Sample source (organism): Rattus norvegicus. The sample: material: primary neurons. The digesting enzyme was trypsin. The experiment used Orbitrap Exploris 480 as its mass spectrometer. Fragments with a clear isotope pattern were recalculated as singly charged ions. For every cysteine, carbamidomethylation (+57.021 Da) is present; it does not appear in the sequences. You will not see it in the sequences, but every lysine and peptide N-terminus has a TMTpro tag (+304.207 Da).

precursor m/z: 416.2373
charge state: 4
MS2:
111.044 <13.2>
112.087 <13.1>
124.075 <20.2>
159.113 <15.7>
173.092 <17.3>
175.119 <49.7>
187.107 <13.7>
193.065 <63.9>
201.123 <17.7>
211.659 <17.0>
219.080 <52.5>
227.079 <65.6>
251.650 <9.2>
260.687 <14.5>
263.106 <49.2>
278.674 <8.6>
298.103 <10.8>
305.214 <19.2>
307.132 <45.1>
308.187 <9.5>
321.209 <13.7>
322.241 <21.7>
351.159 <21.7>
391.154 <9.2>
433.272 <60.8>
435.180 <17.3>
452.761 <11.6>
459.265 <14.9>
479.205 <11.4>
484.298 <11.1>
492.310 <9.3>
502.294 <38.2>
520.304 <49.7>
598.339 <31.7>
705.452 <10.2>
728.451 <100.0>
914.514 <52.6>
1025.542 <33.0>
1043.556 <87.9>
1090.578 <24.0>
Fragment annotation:
mz,ion
112.09,immonium R-NH3
159.11,int SV-CO
175.12,y1
187.11,int SV
305.21,whole tag
308.19,y5²⁺
433.27,b1
484.30,y4-NH3
492.31,a2
502.29,b2-H2O
520.30,b2
598.34,y5-NH3
728.45,y6
914.51,y8
1025.54,y9-H2O
1043.56,y9
Peptide candidates:
- QSVEADINGLRR (99%)
Error: +1.2 ppm | Backbone bonds with an ion: 7 of 11 | Order not fixed by the main ion series: A5-D6, N8-R11